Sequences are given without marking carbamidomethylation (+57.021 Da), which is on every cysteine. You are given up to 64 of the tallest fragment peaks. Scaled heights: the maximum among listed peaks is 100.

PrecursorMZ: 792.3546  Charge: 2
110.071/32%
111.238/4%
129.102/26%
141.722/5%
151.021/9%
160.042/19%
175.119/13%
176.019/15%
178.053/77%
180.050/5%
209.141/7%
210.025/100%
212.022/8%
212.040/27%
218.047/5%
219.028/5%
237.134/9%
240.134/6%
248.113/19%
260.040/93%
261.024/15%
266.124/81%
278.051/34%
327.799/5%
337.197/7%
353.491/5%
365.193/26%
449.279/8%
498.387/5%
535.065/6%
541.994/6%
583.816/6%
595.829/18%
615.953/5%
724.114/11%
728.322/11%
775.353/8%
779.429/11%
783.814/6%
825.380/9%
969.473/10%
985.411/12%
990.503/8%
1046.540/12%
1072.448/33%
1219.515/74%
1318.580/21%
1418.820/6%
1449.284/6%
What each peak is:
175.119: y1 +R
825.380: y7
985.411: y8 +C
1072.448: y9 +S
1219.515: y10 +F
1318.580: y11 +V
728.322: y12 2+ +H
266.124: b3 +GAH
365.193: b4 +V
248.113: b3-H2O
337.197: a4
110.071: immonium H
Candidates, best first:
  GAHVFSCGYQNSTR (99%)
Mods: only the fixed ones | Error: -0.0 ppm | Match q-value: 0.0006 | Observed mass: 1582.695 Da | Residues whose order the peaks leave open: G1-A2, G8-T13

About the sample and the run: The study's record names Homo sapiens and Mus musculus. Protease used: trypsin. The instrument in this experiment was Q Exactive.